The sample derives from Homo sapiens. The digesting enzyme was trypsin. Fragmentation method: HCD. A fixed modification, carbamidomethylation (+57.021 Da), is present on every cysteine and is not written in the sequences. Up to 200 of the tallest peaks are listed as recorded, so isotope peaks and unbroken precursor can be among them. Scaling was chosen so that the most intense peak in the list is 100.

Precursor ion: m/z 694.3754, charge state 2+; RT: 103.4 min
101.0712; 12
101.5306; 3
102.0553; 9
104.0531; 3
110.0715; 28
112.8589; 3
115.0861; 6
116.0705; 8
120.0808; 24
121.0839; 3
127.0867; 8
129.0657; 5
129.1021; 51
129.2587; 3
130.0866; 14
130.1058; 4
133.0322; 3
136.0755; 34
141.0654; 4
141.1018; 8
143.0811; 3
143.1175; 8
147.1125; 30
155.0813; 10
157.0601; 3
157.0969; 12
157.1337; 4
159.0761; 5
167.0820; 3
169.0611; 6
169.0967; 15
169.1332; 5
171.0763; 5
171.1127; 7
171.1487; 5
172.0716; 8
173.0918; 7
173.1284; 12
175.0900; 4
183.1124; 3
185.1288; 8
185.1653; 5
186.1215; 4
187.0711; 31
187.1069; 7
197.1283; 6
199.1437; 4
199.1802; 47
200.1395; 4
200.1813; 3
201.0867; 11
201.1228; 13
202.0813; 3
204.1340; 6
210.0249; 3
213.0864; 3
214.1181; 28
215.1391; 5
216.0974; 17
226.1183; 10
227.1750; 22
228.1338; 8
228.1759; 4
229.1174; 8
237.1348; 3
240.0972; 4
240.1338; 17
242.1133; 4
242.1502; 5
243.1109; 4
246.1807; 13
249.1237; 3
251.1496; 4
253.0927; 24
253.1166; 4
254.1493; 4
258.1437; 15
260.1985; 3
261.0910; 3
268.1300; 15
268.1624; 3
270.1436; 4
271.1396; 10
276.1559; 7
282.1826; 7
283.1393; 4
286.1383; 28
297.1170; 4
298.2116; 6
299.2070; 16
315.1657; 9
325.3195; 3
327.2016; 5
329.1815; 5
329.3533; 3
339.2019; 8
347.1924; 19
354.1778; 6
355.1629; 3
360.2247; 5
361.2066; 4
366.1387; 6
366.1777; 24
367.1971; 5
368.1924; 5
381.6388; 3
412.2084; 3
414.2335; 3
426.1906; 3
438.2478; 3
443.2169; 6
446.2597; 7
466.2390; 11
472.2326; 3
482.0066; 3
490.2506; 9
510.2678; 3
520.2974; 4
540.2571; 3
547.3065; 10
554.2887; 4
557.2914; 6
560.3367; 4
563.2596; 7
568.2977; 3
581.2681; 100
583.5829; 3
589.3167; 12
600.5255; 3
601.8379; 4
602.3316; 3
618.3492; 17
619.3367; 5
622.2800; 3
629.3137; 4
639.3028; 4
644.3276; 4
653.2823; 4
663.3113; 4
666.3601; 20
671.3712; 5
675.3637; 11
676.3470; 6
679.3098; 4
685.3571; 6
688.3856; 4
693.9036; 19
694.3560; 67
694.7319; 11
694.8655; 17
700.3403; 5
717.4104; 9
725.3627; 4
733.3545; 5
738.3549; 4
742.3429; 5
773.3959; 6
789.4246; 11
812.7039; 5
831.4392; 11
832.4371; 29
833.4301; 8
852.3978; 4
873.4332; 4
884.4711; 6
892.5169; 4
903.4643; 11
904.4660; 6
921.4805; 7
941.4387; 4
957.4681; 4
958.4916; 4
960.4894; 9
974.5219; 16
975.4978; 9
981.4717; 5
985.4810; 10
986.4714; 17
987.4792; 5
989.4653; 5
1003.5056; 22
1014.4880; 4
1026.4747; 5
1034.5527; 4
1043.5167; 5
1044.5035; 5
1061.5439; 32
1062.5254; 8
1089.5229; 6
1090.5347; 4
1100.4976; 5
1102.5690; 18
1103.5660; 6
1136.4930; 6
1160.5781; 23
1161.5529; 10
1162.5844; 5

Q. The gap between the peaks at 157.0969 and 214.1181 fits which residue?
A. A residue mass of 57.0215, that of glycine (G), matches the observed gap of 57.0212.

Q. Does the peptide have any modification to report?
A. Nope.

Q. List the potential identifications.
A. VGGLSANTVVEDVK
Estimated probability: 99%

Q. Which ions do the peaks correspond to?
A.
mz,ion
147.1125,y1
246.1807,y2
361.2066,y3
490.2506,y4
589.3167,y5
688.3856,y6
974.5219,y9
1061.5439,y10
157.0969,b2
214.1181,b3
327.2016,b4
414.2335,b5
130.0866,y1-17
129.1021,a2
186.1215,a3
299.2070,a4
102.0553,Imm-E
130.1058,a2 isotope